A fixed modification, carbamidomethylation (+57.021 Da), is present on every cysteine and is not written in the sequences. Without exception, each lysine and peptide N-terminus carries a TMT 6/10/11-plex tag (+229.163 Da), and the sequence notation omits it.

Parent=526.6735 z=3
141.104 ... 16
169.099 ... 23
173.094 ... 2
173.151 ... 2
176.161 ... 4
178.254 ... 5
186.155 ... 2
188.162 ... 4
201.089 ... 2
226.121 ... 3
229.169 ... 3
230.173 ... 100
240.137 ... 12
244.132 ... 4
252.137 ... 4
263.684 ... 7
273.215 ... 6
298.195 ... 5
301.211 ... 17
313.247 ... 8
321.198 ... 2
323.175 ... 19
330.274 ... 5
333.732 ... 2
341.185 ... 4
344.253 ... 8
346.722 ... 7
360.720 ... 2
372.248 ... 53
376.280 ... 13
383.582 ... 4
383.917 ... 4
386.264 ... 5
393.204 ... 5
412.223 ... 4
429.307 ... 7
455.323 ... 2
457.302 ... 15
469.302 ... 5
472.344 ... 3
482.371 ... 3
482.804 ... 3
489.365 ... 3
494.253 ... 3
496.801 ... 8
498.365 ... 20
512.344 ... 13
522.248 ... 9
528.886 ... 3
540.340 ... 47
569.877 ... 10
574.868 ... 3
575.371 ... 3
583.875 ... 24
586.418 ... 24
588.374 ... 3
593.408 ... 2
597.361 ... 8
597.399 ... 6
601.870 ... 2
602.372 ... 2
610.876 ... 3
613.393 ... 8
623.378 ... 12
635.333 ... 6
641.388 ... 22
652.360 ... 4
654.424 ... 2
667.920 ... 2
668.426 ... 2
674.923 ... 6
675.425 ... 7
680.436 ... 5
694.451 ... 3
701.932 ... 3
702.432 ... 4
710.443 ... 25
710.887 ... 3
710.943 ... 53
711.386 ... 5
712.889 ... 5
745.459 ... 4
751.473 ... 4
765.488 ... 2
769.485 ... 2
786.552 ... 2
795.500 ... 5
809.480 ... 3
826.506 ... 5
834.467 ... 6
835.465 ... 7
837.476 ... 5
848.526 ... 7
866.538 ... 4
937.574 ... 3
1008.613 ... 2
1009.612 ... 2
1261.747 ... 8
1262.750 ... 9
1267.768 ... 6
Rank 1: M[+31.9898]ELKPIK, about even, 40%; or something else, about even, 60%
Fragment matches: 230.173 (cleaved tag), 586.418 (y3), 376.280 (y1), 522.248 (b2), 496.801 (b4^2+), 635.333 (b3), 393.204 (b1), 494.253 (a2), 489.365 (y2), 528.886 (y5^2+), 472.344 (y4^2+), 602.372 (b6^2+ isotope), 593.408 (y6^2+), 601.870 (b6^2+)

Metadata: Taxon: Desulfitobacterium hafniense DCB-2. Conditions of this sample: strain: DCB-2; material: cells; extract: OFF-Gel peptide fraction; fraction: 11. Enzyme: trypsin. How were the spectra acquired? On Orbitrap Fusion Lumos, using HCD.